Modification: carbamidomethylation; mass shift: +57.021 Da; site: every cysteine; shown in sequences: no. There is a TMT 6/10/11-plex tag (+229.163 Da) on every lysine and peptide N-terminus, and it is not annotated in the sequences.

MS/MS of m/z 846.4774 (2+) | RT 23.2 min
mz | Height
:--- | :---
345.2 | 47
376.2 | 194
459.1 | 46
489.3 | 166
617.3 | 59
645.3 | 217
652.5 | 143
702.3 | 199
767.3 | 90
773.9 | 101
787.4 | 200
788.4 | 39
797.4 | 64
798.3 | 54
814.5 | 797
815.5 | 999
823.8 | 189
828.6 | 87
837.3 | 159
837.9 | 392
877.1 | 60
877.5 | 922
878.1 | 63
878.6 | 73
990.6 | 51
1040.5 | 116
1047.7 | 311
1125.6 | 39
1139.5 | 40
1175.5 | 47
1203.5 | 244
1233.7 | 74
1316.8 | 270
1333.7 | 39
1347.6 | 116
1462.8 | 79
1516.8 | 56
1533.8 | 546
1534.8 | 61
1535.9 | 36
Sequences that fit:
1. DNGEGLPQYIK - near certain, 99%
Precursor error: +6.3 ppm
Explained intensity: 64%
Bond coverage: 8 of 10
Protein's organism: Escherichia coli
Specificity: one end was not made by the enzyme
Fragment assignments: 376.2 y1; 489.3 y2; 652.5 y3; 877.5 y5; 990.6 y6; 1047.7 y7; 1233.7 y9; 1347.6 y10; 345.2 b1; 459.1 b2; 645.3 b4; 702.3 b5; 815.5 b6; 1040.5 b8; 1203.5 b9; 1316.8 b10; 797.4 b6-18; 787.4 a6; 1175.5 a9; 837.9 parent-18^2

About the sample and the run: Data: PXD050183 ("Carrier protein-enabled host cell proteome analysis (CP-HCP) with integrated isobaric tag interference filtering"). Species of origin: Escherichia coli. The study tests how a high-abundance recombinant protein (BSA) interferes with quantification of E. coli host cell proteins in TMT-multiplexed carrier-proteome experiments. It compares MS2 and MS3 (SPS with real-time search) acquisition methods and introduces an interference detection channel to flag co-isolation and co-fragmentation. Conditions of this sample: strain: DH5-alpha; material: cell lysate digest; medium: LB broth. Protease for the digest: trypsin. Instrument = Orbitrap Fusion; fragmentation = CID. Fragment m/z values are accurate only to about 0.5.